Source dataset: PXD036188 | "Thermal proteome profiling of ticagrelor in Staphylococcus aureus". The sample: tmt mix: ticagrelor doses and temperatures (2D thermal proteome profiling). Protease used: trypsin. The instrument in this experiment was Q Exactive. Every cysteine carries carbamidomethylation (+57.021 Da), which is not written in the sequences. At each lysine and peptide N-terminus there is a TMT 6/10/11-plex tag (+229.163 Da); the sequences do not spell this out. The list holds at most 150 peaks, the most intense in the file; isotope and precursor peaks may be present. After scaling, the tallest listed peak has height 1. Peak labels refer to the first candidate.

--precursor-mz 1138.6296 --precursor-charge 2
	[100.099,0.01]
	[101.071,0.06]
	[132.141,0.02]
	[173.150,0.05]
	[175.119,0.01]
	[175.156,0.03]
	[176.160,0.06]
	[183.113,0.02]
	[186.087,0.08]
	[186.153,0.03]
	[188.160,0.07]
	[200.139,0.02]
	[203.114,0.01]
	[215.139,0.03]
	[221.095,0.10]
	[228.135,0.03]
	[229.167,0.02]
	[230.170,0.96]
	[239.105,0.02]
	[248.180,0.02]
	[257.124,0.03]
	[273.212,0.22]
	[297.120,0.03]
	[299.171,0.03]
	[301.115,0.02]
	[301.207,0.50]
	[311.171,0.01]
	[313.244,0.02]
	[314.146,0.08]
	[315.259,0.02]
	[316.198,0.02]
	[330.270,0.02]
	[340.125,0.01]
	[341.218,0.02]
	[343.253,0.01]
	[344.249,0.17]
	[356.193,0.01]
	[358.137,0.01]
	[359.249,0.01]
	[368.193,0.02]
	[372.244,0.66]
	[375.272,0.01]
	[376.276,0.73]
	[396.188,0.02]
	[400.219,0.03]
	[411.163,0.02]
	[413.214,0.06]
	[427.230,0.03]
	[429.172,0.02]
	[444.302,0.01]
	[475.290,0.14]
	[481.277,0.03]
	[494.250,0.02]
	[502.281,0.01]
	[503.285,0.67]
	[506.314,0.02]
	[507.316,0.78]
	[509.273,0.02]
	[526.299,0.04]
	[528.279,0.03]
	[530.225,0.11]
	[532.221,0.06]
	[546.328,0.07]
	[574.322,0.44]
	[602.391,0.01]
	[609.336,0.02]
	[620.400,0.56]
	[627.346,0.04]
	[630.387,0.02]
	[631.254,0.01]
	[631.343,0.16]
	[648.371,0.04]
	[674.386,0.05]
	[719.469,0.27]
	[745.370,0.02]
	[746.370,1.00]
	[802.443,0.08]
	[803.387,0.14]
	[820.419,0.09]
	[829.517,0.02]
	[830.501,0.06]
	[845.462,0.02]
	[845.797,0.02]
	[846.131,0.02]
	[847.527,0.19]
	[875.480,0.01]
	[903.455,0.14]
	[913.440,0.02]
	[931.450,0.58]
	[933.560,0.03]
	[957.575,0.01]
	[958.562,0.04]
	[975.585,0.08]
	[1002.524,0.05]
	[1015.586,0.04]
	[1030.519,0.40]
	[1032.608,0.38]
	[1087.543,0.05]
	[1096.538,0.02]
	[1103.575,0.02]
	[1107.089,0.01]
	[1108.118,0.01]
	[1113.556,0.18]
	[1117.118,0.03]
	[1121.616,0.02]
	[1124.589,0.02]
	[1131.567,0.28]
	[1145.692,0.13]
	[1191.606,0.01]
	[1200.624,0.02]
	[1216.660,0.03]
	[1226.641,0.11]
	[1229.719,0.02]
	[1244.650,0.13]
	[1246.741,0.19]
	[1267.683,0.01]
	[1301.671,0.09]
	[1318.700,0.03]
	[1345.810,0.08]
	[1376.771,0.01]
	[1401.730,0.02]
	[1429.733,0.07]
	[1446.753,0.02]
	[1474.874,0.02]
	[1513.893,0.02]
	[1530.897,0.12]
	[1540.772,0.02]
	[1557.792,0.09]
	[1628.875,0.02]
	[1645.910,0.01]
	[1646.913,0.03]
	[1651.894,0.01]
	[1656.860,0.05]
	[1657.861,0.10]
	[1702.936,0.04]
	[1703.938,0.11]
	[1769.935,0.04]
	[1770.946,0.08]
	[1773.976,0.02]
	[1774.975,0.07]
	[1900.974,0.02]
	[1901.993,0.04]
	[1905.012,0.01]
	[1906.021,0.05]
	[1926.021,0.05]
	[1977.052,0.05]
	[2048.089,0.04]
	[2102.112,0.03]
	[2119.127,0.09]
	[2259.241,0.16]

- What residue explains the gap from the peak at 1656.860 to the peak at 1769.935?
  The observed gap, 113.075, agrees with the residue mass of leucine or isoleucine (L/I), 113.084.

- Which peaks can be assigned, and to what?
  m/z 376.276: y1
m/z 507.316: y2
m/z 620.400: y3
m/z 719.469: y4
m/z 847.527: y5
m/z 975.585: y6
m/z 1032.608: y7
m/z 1145.692: y8
m/z 1246.741: y9
m/z 1345.810: y10
m/z 1530.897: y12
m/z 1645.910: y13
m/z 1702.936: y14
m/z 1773.976: y15
m/z 1905.012: y16
m/z 301.207: b1
m/z 372.244: b2
m/z 503.285: b3
m/z 574.322: b4
m/z 631.343: b5
m/z 746.370: b6
m/z 803.387: b7
m/z 931.450: b8
m/z 1030.519: b9
m/z 1131.567: b10
m/z 1244.650: b11
m/z 1301.671: b12
m/z 1429.733: b13
m/z 1557.792: b14
m/z 1656.860: b15
m/z 1769.935: b16
m/z 1900.974: b17
m/z 359.249: y1-NH3
m/z 602.391: y3-H2O
m/z 830.501: y5-NH3
m/z 958.562: y6-NH3
m/z 1015.586: y7-NH3
m/z 1229.719: y9-NH3
m/z 1628.875: y13-NH3
m/z 913.440: b8-H2O
m/z 1113.556: b10-H2O
m/z 1226.641: b11-H2O
m/z 1540.772: b14-NH3
m/z 273.212: a1
m/z 344.249: a2
m/z 475.290: a3
m/z 546.328: a4
m/z 903.455: a8
m/z 1002.524: a9
m/z 1103.575: a10
m/z 1216.660: a11
m/z 1401.730: a13
m/z 186.087: internal GQ
m/z 200.139: internal QV-CO
m/z 215.139: internal TL
m/z 228.135: internal QV
m/z 257.124: internal QQ
m/z 299.171: internal LGQ
m/z 301.115: internal DGQ
m/z 314.146: internal GQQ
m/z 341.218: internal QVI
m/z 356.193: internal QQV
m/z 358.137: internal GDGQ
m/z 400.219: internal TLGQ
m/z 413.214: internal GQQV
m/z 427.230: internal LGQQ
m/z 101.071: immonium Q
m/z 230.170: cleaved tag
m/z 1657.861: b15 isotope
m/z 1770.946: b16 isotope

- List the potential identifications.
  1. AAMAGDGQVTLGQQVIMK [99%]

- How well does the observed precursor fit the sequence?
  The expected m/z is 1138.6290, making the error +0.5 ppm.

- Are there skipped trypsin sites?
  None present.